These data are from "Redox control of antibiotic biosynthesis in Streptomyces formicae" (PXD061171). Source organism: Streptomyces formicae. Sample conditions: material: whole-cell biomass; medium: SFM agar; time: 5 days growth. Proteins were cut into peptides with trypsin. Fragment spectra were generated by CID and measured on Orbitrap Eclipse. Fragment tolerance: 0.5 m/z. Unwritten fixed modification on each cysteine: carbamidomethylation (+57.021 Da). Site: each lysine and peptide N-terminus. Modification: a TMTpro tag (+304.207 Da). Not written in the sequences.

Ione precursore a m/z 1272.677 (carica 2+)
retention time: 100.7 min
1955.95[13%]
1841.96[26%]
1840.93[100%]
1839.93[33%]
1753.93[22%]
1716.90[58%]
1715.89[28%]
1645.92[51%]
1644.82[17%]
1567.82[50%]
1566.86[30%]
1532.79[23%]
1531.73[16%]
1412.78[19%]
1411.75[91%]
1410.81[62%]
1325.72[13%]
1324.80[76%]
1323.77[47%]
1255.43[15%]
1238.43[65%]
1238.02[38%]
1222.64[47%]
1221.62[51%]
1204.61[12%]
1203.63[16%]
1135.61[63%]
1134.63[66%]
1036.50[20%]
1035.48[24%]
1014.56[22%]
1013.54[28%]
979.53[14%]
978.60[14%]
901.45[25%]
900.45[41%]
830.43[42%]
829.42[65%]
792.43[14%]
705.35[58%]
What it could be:
  VWDSWGVSPNVLAPTEDVLR: 90%
PTMs: only the fixed ones | Chemical formula: C110[13C]7H179N27[15N]2O34 | Cleavages seen: 9 of 19 | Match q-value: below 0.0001 | Protein match: beta-N-acetylhexosaminidase (KY5_3101c, A0A291Q8U4) | Protein's organism: Streptomyces formicae | Measured neutral mass: 2543.339 Da | Order taken from the database: V1-D3, P9-V11, P14-R20
Peaks accounted for: y7 (829.42); y8 (900.45); y9 (1013.54); y12 (1323.77); y13 (1410.81); y15 (1566.86); y17 (1839.93); b3 (705.35); b4 (792.43); b5 (978.60); b6 (1035.48); b7 (1134.63); b8 (1221.62); b11 (1531.73); b12 (1644.82); b13 (1715.89); b8-H2O (1203.63); y7 M+1 (830.43); y8 M+1 (901.45); y9 M+1 (1014.56); b8-H2O M+1 (1204.61); b8 M+1 (1222.64)